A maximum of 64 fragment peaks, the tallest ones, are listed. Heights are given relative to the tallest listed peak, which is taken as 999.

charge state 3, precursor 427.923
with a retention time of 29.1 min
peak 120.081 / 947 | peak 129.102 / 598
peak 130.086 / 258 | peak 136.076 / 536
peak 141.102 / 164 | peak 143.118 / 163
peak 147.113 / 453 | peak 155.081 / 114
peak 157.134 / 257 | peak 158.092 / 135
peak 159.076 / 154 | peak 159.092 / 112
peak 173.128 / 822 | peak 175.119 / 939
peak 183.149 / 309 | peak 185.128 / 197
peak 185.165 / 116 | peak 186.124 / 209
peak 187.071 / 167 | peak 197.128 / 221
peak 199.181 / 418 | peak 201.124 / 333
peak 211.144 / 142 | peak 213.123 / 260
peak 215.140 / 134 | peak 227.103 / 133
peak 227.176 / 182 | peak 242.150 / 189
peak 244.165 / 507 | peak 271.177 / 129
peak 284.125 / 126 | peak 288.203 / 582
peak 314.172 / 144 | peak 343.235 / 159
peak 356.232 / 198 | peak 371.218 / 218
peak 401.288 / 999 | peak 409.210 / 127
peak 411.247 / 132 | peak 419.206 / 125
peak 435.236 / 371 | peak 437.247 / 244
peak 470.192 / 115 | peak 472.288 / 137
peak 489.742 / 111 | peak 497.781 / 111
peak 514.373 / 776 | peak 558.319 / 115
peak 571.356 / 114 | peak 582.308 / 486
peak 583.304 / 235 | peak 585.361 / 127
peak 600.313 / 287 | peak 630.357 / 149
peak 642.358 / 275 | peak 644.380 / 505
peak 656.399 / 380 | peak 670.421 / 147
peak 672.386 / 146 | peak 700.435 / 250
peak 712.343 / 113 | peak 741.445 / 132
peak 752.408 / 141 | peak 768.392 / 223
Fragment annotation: 141.10 b2-H2O^2, 158.09 y1-NH3, 175.12 y1, 186.12 b1, 271.18 y2-NH3, 284.13 int(GPE), 288.20 y2, 356.23 b3, 401.29 y3, 497.78 b9^2, 514.37 y4, 700.44 y6, 768.39 b7
Hits:
  (cam)-KLGPEGELLIR	0.35
  KLGPE(cam)GELLIR	0.25
  KLGPEGE(cam)LLIR	0.10
  K(cam)LGPEGELLIR	0.10
The site of the modification is ambiguous.
Precursor neutral mass: 1280.747 Da

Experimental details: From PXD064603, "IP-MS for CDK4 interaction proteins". The biological source of the sample is Homo sapiens. Conditions of this sample: strain: HEK-293T; material: cells; genotype: Flag-CDK4 overexpression; treatment: anti-Flag immunoprecipitation; time: 48 h after transfection; extract: Flag M2-agarose pull-down, SDS-PAGE. enzyme=trypsin. Acquired on Orbitrap Fusion Lumos with HCD.